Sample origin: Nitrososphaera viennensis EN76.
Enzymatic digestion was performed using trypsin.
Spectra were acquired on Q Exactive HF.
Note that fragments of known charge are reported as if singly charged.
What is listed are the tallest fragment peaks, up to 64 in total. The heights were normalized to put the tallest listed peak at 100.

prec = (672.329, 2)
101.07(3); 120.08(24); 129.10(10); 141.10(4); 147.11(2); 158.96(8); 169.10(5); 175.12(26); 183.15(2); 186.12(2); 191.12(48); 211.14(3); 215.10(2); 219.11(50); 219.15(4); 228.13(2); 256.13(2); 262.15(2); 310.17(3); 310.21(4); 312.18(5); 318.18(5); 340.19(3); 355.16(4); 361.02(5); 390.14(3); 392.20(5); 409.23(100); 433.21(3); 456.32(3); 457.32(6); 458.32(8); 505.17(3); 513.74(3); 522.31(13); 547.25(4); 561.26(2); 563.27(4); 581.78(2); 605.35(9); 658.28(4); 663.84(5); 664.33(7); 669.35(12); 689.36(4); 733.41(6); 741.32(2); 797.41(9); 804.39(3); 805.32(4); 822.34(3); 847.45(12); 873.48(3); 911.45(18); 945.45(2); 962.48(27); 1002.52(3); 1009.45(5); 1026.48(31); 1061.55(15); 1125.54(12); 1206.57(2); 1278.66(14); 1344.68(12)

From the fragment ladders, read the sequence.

Neutral mass 1342.643 Da (precursor m/z 672.329, 2+).

We read the y series from the C-terminus, starting from water plus a proton (19.018):
y1 175.12: +156.10 = R
y2 312.18: +137.06 = H
y3 409.23: +97.05 = P
y4 522.31: +113.08 = L/I
y5 669.35: +147.04 = M(+15.99)
y6 797.41: +128.06 = Q
y7 911.45: +114.04 = N
y8 1026.48: +115.03 = D
y9 1125.54: +99.06 = V
From: last y ion; to: whole peptide (MH+); difference: 218.11 = a gap that could be A + F

b-ion ladder, read starting at the N-terminus, from a single proton (1.007):
b2 219.11: +218.10 = a gap that could be A + F
b3 318.18: +99.07 = V
b4 433.21: +115.03 = D
b5 547.25: +114.04 = N
b7 822.34: +275.09 = a gap that could be M(+15.99) + Q

What the steps support is [218.10 Da]VDNQM[Oxidation]LPHR; they leave the rest open. L = Leu or Ile.

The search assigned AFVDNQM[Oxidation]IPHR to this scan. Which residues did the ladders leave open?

The gap of 218.10 is AF, calculated 218.106.
Total: 1342.645 Da calculated, 1342.643 Da from the precursor.

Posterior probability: 99%
Peak assignments:
- 101.07: imm(Q)
- 120.08: imm(F)
- 175.12: y1
- 183.15: int IP-CO
- 191.12: a2
- 211.14: int IP
- 215.10: int VD
- 219.11: b2
- 312.18: y2
- 318.18: b3
- 390.14: int NQM[Oxidation]
- 392.20: y3-NH3
- 409.23: y3
- 433.21: b4
- 505.17: int DNQM[Oxidation]
- 513.74: y8²⁺
- 522.31: y4
- 547.25: b5
- 563.27: y9²⁺
- 605.35: y5-CH4SO
- 658.28: b6-NH3
- 669.35: y5
- 733.41: y6-CH4SO
- 797.41: y6
- 805.32: b7-NH3
- 822.34: b7
- 847.45: y7-CH4SO
- 911.45: y7
- 962.48: y8-CH4SO
- 1009.45: y8-NH3
- 1026.48: y8
- 1061.55: y9-CH4SO
- 1125.54: y9